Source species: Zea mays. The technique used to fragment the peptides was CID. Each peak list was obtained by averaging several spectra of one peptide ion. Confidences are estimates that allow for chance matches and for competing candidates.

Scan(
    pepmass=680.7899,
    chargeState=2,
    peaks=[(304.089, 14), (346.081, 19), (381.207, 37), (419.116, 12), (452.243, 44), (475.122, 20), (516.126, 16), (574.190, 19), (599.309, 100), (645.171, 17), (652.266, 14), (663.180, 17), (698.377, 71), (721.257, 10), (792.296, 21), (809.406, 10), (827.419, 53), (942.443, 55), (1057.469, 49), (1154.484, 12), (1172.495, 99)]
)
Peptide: GMDDDEVFAYAK (firm, 99%)
Mods: none; Formula: C59H85N13O22S; Intensity explained: 93%; Cleavages seen: 9 of 11; Order not shown by the fragments: Y10-K12
Fragment annotation: 381.207 [y3] | 452.243 [y4] | 599.309 [y5] | 698.377 [y6] | 827.419 [y7] | 942.443 [y8] | 1057.469 [y9] | 1172.495 [y10] | 652.266 [y11 2+] | 304.089 [b3] | 419.116 [b4] | 663.180 [b6] | 809.406 [y7-H2O] | 1154.484 [y10-H2O] | 516.126 [b5-H2O] | 645.171 [b6-H2O] | 346.081 [DDD internal] | 475.122 [DDDE internal]